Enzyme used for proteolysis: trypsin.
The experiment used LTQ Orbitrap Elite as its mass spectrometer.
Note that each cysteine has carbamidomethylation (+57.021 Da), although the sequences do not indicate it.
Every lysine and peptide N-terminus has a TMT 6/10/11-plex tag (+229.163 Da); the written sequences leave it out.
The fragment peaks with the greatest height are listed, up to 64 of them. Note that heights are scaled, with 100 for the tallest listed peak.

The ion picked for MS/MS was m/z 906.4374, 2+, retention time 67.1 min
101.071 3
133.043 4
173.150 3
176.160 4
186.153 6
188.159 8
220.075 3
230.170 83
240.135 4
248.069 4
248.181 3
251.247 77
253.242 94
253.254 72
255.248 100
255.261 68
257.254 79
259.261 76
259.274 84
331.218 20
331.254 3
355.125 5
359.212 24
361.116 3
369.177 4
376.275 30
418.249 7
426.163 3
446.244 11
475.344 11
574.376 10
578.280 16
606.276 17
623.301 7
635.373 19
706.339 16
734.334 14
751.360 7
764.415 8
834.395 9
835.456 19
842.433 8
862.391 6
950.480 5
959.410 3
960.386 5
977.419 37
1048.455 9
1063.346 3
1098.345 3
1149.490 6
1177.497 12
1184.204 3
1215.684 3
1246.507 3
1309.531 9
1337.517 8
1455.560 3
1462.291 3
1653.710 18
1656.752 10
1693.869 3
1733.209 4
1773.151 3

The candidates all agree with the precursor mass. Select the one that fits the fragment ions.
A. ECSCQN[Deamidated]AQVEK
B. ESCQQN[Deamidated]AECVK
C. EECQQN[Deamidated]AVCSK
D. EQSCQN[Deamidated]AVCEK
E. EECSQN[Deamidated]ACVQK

Candidate B.

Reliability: firm
Annotated peaks:
m/z 376.275: y1
m/z 475.344: y2
m/z 635.373: y3
m/z 764.415: y4
m/z 835.456: y5
m/z 950.480: y6
m/z 359.212: b1
m/z 446.244: b2
m/z 606.276: b3
m/z 734.334: b4
m/z 862.391: b5
m/z 977.419: b6
m/z 1048.455: b7
m/z 1177.497: b8
m/z 1337.517: b9
m/z 959.410: b6-H2O
m/z 960.386: b6-NH3
m/z 331.218: a1
m/z 418.249: a2
m/z 578.280: a3
m/z 706.339: a4
m/z 834.395: a5
m/z 1309.531: a9
m/z 361.116: int. AEC
m/z 101.071: imm Q
m/z 133.043: imm C(cam)
m/z 230.170: tag ion